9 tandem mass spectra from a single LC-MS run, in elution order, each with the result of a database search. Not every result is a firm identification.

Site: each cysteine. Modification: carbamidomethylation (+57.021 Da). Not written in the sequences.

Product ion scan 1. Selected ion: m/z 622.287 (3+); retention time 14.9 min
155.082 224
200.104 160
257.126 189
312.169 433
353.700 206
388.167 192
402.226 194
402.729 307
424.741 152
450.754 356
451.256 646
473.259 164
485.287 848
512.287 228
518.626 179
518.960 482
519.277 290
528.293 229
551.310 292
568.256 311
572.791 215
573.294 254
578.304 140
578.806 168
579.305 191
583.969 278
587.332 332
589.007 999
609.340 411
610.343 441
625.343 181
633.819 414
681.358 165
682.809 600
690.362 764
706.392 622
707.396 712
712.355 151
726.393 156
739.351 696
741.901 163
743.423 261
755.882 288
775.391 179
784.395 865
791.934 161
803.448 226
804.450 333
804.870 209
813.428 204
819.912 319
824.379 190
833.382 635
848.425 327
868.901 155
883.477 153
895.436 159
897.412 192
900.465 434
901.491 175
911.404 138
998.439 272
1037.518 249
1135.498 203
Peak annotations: 200.104 [b3+] | 257.126 [b4+] | 388.167 [b5+] | 485.287 [y4+] | 568.256 [y10++] | 625.343 [y6-H3PO4+] | 633.819 [y12-H3PO4++] | 682.809 [y12++] | 690.362 [y13-H3PO4++] | 712.355 [b8-H2O+] | 726.393 [y7-H3PO4+] | 739.351 [y13++] | 755.882 [y14-H3PO4++] | 784.395 [y15-H3PO4++] | 804.870 [y14++] | 813.428 [y8-H3PO4+] | 819.912 [y16-H3PO4++] | 824.379 [y7+] | 833.382 [y15++] | 848.425 [y17-H3PO4++] | 868.901 [y16++] | 897.412 [y17++] | 900.465 [y9-H3PO4+] | 911.404 [y8+] | 998.439 [y9+] | 1037.518 [y10-H3PO4+] | 1135.498 [y10+]
Suggested sequence: AGAGMITQHSSTAS[Phospho]PVNR (secure, 98%)
PTMs: phosphorylation on S14; Matched intensity: 46%; Backbone bonds with an ion: 11 of 17; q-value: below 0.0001

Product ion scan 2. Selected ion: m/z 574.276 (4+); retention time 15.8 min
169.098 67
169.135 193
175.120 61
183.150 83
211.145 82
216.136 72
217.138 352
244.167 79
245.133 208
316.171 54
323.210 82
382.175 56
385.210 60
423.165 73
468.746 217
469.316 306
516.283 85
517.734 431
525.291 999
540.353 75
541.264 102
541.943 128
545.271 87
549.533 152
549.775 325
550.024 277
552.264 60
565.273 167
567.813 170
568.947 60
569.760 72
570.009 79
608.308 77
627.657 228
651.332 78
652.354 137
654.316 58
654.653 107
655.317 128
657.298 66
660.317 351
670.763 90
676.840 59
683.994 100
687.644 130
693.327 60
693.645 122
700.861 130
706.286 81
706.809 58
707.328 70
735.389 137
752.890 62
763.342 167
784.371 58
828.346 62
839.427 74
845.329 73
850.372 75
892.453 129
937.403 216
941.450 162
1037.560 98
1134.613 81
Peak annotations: none made
Suggested sequence: none found

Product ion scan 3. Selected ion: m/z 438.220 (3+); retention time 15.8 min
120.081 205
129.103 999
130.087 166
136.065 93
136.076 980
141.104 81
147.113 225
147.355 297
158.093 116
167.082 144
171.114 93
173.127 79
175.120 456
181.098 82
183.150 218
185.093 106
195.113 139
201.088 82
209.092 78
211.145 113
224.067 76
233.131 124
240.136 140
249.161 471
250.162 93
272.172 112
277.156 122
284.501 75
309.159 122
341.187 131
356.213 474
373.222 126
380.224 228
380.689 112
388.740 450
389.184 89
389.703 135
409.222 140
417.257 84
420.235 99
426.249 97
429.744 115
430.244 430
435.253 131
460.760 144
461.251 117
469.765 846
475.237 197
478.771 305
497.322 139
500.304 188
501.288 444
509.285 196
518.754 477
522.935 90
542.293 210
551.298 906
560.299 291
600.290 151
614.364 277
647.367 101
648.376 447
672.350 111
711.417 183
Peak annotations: none made
Suggested sequence: no reliable match

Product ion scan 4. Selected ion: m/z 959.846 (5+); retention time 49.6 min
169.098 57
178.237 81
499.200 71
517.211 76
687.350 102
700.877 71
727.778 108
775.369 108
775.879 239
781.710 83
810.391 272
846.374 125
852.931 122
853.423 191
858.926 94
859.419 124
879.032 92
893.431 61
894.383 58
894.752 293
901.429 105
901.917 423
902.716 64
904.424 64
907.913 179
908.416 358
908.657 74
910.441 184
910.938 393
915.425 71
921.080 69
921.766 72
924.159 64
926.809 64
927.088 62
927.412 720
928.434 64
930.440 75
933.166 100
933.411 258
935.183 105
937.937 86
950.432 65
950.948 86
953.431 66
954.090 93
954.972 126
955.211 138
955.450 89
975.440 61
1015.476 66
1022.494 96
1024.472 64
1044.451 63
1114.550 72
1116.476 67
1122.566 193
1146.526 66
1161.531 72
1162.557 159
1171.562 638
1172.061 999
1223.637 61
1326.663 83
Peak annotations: none made
Suggested sequence: no reliable match

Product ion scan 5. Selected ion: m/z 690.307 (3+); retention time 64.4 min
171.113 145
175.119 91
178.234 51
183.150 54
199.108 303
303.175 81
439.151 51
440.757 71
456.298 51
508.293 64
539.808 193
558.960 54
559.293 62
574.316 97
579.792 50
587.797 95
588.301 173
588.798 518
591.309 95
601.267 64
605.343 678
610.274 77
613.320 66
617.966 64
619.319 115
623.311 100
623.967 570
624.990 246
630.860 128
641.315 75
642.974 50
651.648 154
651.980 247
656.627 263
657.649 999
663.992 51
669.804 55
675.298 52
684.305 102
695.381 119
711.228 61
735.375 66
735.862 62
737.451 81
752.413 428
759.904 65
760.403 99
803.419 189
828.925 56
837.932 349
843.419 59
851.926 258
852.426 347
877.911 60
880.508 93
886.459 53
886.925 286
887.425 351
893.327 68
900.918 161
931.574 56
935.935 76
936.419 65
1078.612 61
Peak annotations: 171.113 [a2+] | 175.119 [y1+] | 199.108 [b2+] | 303.175 [y5++] | 440.757 [y7++] | 508.293 [y4+] | 539.808 [y9++] | 574.316 [y10-H3PO4++] | 605.343 [y5+] | 610.274 [b11-H3PO4++] | 623.311 [y10++] | 630.860 [y11-H3PO4++] | 656.627 [y16+++] | 657.649 [parent-H3PO4+++] | 684.305 [parent-H2O+++] | 695.381 [y12-H3PO4++] | 711.228 [b6+] | 735.862 [y12-NH3++] | 752.413 [y6+] | 759.904 [y13-H3PO4++] | 760.403 [y13-H3PO4++ 13C] | 803.419 [y14-H3PO4++] | 880.508 [y7+] | 886.925 [y15-H3PO4++] | 887.425 [y15-H3PO4++ 13C] | 893.327 [b8-H3PO4+] | 1078.612 [y9+]
Suggested sequence: TPS[Phospho]SEEIS[Phospho]PTKFPGLYR (probable, 85%); or TPSS[Phospho]EEIS[Phospho]PTKFPGLYR (outside chance, 10%)
Localization is not certain.
PTMs: phosphorylation on S3 and phosphorylation on S8; Matched intensity: 53%; Backbone bonds with an ion: 10 of 16

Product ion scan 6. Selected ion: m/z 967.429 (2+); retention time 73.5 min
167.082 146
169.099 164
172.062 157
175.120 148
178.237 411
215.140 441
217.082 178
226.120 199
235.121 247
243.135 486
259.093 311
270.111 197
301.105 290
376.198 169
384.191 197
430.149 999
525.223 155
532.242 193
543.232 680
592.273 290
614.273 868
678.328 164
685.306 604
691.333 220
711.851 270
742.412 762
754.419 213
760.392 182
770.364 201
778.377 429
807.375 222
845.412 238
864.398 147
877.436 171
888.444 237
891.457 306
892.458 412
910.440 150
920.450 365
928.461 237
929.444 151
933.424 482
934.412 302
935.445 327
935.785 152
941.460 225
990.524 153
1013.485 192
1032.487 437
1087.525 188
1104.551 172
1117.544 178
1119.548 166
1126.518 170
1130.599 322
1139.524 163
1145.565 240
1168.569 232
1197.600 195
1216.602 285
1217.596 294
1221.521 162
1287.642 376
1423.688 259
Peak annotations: none made
Suggested sequence: no reliable match

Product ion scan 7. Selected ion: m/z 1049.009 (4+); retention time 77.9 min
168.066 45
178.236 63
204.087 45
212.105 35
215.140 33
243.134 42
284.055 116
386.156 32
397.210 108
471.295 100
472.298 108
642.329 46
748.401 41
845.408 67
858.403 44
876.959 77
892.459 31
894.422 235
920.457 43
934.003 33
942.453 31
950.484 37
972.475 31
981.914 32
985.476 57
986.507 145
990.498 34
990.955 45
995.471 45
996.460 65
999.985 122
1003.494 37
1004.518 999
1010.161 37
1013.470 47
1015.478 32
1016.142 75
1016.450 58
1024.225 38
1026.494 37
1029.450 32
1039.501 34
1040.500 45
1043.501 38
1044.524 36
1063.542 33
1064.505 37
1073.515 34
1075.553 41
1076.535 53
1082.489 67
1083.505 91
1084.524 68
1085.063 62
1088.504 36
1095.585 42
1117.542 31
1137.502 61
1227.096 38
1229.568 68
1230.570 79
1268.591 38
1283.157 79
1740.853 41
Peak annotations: none made
Suggested sequence: none found

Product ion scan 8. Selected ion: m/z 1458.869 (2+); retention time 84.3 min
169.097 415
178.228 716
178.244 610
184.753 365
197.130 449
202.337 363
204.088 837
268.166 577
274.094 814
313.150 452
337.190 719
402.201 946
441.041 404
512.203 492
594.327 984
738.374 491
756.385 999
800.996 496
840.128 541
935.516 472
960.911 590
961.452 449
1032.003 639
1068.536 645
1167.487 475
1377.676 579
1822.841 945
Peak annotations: none made
Suggested sequence: not identified

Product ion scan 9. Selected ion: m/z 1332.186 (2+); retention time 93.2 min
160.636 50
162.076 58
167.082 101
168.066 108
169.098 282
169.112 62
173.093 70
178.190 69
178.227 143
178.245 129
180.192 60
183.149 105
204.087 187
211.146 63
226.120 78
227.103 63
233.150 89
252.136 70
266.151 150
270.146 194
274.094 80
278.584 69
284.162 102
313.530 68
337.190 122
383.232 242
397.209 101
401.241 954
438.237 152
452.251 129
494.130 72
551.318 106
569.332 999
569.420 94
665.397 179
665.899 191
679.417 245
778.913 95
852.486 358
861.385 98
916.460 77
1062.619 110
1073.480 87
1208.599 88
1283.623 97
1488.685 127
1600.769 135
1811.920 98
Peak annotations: none made
Suggested sequence: no peptide assigned

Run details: Organism: Mus musculus. Cortex homogenized in ammonium bicarbonate with inhibitors, acetone precipitated, reduced/alkylated (iodoethanol), barocycler trypsin digestion, C18 desalting, PolyMAC phosphopeptide enrichment; nanoLC C18 160-min gradient, Orbitrap Fusion Lumos DDA HCD. Experimental condition: strain: C57; material: sensorimotor cortex homogenate; treatment: alpha-synuclein preformed fibrils; time: 3 months post-injection; extract: phosphopeptide enrichment (PolyMAC). Proteins were proteolysed with trypsin. Instrument: Orbitrap Fusion Lumos (fragmentation by HCD).